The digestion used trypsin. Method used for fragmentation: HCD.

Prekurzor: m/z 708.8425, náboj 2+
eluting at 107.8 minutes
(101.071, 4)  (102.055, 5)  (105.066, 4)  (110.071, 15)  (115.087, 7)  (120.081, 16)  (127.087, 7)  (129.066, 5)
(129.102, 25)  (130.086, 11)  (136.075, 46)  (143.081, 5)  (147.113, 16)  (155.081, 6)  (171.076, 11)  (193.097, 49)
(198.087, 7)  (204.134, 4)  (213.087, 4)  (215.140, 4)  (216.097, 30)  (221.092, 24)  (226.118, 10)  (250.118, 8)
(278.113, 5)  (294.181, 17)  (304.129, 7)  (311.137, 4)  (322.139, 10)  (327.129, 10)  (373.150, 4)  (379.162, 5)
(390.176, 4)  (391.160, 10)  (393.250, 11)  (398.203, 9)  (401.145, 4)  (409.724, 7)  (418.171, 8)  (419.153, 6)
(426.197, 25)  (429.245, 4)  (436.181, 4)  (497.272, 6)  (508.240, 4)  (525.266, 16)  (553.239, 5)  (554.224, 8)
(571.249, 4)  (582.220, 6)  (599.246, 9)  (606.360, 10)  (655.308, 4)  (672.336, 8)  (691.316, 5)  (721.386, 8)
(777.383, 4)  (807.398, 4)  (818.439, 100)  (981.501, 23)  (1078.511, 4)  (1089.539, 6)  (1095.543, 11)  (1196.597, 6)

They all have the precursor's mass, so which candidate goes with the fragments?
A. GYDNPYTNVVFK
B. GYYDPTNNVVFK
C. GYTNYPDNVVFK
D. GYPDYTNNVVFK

The answer is C, GYTNYPDNVVFK. The b and y ions that match come to 6 for A, 6 for B, 14 for C and 6 for D.

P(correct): 99%
Fragment annotation:
818.439	y7
193.097	a2
136.075	imm Y
216.097	TN internal
129.102	y1-H2O
426.197	PDNV internal
221.092	b2
981.501	y8
294.181	y2
525.266	PDNVV internal
147.113	y1
120.081	imm F
393.250	y3
130.086	y1-NH3
1095.543	y9
322.139	b3
327.129	PDN internal
606.360	y5
599.246	b5
721.386	y6
672.336	PDNVVF internal
418.171	b4-H2O
250.118	NY-CO internal
304.129	b3-H2O
198.087	TN-H2O internal
409.724	y7^2
582.220	b5-NH3
419.153	b4-NH3
1196.597	y10
379.162	YTN internal
278.113	NY internal
436.181	b4
213.087	PD internal
571.249	a5
1078.511	y9-NH3